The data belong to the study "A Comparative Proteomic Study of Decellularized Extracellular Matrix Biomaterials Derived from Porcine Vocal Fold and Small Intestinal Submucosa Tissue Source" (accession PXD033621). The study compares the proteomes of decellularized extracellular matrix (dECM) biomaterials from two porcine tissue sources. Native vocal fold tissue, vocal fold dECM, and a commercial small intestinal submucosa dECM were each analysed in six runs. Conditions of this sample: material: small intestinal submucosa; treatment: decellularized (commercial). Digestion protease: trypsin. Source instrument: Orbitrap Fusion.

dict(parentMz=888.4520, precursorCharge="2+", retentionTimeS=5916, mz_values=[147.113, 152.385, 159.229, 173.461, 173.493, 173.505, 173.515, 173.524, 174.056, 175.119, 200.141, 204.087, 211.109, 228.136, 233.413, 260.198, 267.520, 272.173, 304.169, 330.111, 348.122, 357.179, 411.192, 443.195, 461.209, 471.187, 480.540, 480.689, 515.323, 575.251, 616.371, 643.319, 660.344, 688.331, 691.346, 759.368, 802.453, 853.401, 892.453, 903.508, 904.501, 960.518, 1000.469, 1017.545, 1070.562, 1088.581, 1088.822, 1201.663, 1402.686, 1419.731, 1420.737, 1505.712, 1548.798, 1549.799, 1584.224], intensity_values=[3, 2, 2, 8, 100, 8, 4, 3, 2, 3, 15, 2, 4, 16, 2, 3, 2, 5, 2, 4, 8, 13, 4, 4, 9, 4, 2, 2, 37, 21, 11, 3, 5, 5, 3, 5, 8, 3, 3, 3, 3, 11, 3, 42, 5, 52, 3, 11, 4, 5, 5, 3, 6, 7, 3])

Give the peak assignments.
y1: 147.113
y2: 260.198
y5: 515.323
y6: 616.371
y7: 802.453
y8: 903.508
y9: 960.518
y10: 1017.545
y11: 1088.581
y12: 1201.663
y13: 1419.731
y14: 1548.798
b2: 228.136
b3: 357.179
b4: 575.251
b5: 688.331
b6: 759.368
y11-H2O: 1070.562
b2-NH3: 211.109
a2: 200.141
a5: 660.344
int EW(diox)-H2O: 330.111
int EW(diox): 348.122
int LEW(diox)-H2O: 443.195
int LEW(diox): 461.209
y13 13C: 1420.737
y14 13C: 1549.799

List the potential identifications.
NLEW(diox)IAGGTWTPSALK
Est. probability: 0.90
Other candidates: none close

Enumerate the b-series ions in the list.
b2, b3, b4, b5 and b6.

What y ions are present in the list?
y1, y2, y5, y6, y7, y8, y9, y10, y11, y12, y13 and y14.

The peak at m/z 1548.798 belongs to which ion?
m/z 1548.798 is y14: the last 14 residues (EWIAGGTWTPSALK), charge 1+.